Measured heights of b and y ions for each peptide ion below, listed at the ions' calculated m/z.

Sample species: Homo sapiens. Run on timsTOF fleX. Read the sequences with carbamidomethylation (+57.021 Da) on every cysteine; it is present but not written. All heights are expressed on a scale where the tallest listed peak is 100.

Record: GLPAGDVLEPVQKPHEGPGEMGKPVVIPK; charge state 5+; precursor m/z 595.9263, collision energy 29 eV
244.17(84) [y2]
652.44(100) [y6]
719.39(88) [y14++]
780.53(75) [y7]
836.45(57) [y16++]
911.48(73) [b18++]
964.52(11) [y18++]
1062.59(72) [y20++]

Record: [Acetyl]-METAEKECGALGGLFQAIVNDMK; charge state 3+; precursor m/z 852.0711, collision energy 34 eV
278.15(25) [y2]
507.22(65) [y4]
511.20(57) [b8++]
533.27(81) [y9++]
575.23(91) [b10++]
604.23(43) [b5]
606.29(63) [y5]
646.84(58) [y12++]
660.28(81) [b12++]
688.79(51) [b13++]
719.38(100) [y6]
732.32(19) [b6]
745.34(71) [b14++]
790.41(8) [y7]
847.42(76) [y16++]
861.37(28) [b7]
882.90(69) [b16++]
918.42(54) [b17++]
918.47(58) [y8]
974.96(70) [b18++]
1021.40(64) [b8]
1024.49(69) [b19++]
1065.54(32) [y9]
1149.46(42) [b10]
1178.62(42) [y10]
1262.54(41) [b11]
1292.67(45) [y12]
1319.56(10) [b12]
1376.58(34) [b13]

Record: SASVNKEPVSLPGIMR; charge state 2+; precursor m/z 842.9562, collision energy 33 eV
573.32(78) [y5]
587.31(74) [b6]
716.36(100) [b7]
912.48(26) [b9]
969.55(26) [y9]
1226.69(49) [y11]

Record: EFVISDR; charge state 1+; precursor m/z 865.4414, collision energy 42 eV
277.12(89) [b2]
376.19(100) [b3]
576.30(57) [b5]
691.33(61) [b6]
736.40(85) [y6]

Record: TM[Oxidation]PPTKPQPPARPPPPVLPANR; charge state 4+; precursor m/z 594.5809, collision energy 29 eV
285.67(94) [y5++]
457.25(75) [y4]
739.93(61) [y14++]
852.49(51) [y16++]
1015.59(100) [y19++]
1057.62(8) [y10]

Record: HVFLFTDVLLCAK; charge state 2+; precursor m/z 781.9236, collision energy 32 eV
491.26(70) [y4]
604.35(100) [y5]
703.42(38) [y6]
919.49(90) [y8]
959.50(83) [b8]
1179.64(78) [y10]
1326.71(38) [y11]

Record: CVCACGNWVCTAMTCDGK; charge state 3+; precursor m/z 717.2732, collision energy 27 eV
522.20(86) [y9++]
571.74(100) [y10++]
711.28(83) [y6]
822.27(36) [b7]
883.36(62) [y8]
1008.35(60) [b8]
1043.40(87) [y9]

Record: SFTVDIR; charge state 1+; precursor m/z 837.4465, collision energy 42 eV
235.11(91) [b2]
288.20(100) [y2]
336.16(80) [b3]
550.25(70) [b5]
663.33(31) [b6]